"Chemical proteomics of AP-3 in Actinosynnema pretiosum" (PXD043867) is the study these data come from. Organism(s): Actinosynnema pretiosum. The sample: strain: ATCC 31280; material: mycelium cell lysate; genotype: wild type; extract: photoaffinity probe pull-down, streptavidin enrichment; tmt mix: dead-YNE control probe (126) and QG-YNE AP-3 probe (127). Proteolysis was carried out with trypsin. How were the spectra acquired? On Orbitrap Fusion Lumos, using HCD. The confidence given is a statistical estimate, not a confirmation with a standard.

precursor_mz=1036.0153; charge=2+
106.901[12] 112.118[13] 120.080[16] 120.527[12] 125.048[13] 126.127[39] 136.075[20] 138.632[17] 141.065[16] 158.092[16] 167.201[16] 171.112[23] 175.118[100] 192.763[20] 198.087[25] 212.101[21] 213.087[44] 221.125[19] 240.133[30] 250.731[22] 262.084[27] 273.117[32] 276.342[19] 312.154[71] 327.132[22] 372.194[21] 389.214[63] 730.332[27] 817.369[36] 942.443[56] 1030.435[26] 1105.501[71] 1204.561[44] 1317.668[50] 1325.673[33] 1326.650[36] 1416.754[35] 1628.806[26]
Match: VASANPDVIVYGGYYAQAGR, probability 90%
Modifications: none | Error: -0.5 ppm | Backbone bonds with an ion: 8 of 19 | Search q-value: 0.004 | From protein: Branched-chain amino acid ABC transporter substrate-binding protein (KCV87_27765, A0AA45L4U3) | Precursor neutral mass: 2070.016 Da | Order not fixed by the main ion series: V1-A2, S3-N5, P6-D7, G12-G19
Ion assignments:
136.075,Y immonium
158.092,y1-NH3
171.112,b2
175.118,y1
240.133,b3-H2O
273.117,int SAN
312.154,int PDV
327.132,int NPD
942.443,y9
1105.501,y10
1204.561,y11
1317.668,y12
1416.754,y13
1628.806,y15